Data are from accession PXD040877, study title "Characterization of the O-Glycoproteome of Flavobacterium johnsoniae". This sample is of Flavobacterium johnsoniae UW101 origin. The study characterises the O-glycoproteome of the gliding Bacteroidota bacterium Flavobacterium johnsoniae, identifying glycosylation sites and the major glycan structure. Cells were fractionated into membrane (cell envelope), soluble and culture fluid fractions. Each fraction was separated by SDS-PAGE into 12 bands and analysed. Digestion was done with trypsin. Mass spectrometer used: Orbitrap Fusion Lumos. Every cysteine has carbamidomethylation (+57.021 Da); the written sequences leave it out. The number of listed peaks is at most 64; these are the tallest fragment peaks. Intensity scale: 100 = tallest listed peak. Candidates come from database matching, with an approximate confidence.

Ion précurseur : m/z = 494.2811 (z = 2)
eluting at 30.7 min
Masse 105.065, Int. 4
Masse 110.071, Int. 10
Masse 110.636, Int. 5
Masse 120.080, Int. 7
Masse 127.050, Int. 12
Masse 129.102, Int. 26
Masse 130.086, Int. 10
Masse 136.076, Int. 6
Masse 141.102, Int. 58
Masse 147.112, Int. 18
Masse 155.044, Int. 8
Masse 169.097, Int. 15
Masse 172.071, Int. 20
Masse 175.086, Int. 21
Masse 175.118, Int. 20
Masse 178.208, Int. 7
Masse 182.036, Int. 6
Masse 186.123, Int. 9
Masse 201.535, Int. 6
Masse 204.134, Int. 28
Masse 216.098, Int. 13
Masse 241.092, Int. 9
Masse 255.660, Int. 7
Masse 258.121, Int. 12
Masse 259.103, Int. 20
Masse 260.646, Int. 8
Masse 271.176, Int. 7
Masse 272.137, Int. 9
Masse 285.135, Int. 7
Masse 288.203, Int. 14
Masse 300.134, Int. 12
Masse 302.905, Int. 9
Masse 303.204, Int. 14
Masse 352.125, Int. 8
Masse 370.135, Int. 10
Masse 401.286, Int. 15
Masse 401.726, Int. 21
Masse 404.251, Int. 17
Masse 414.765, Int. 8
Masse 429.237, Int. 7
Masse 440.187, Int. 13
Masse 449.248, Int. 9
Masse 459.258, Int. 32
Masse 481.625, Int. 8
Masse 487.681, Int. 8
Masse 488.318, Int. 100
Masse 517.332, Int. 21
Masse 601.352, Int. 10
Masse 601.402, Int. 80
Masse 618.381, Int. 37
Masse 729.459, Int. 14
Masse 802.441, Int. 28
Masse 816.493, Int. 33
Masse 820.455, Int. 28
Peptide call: GNSQISILR
How sure: 99%
Error: -3.3 ppm
Bond coverage: 7 of 8
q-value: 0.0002
Protein match: Uncharacterized protein (Fjoh_3225, A5FEY5)
Taxon: Flavobacterium johnsoniae
Measured neutral mass: 986.548 Da
Residues the ladder does not order: G1-N2
Annotation: y1 +R = 175.12, y2 +L = 288.20, y3 +I = 401.29, y4 +S = 488.32, y5 +I = 601.40, y6 +Q = 729.46, y7 +S = 816.49, b2 +GN = 172.07, b3 +S = 259.10, y2-NH3 = 271.18, b2-NH3 = 155.04, b3-H2O = 241.09, b4-NH3 = 370.14